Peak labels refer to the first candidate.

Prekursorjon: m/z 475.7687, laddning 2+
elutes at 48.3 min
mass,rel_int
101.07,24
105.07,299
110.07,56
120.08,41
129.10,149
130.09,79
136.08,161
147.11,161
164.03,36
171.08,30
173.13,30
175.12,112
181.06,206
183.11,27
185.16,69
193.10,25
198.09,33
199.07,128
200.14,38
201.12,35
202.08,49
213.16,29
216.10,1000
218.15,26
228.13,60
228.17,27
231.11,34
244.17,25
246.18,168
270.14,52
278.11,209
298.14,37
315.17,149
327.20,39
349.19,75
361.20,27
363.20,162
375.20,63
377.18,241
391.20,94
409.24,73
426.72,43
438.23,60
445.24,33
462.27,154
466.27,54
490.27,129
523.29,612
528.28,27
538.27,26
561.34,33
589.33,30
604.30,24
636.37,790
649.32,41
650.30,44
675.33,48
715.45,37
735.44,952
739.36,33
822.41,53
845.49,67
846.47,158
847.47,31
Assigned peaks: 216.10 b2, 735.44 y7, 636.37 y6, 523.29 y5, 377.18 internal GGYV, 278.11 internal GGY, 246.18 y2, 136.08 imm(Y), 147.11 y1, 846.47 y8-17, 315.17 b3, 129.10 y1-18, 199.07 b2-17, 391.20 internal LGGY, 130.09 y1-17, 409.24 y3, 185.16 internal VL-28, 228.13 internal QV, 466.27 y4, 327.20 internal VLGG, 200.14 internal QV-28, 298.14 b3-17, 198.09 b2-18, 213.16 internal VL, 228.17 y2-18, 101.07 imm(Q)
Top candidate: SQVLGGYVK, moderate; else SQVIGGYVK, very low
The sequence fits with Ile and with Leu.
Measured neutral mass: 949.523 Da

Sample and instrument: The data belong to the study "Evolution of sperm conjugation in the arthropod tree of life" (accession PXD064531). Protease used: trypsin. Mass spectrometer: Orbitrap Fusion Lumos.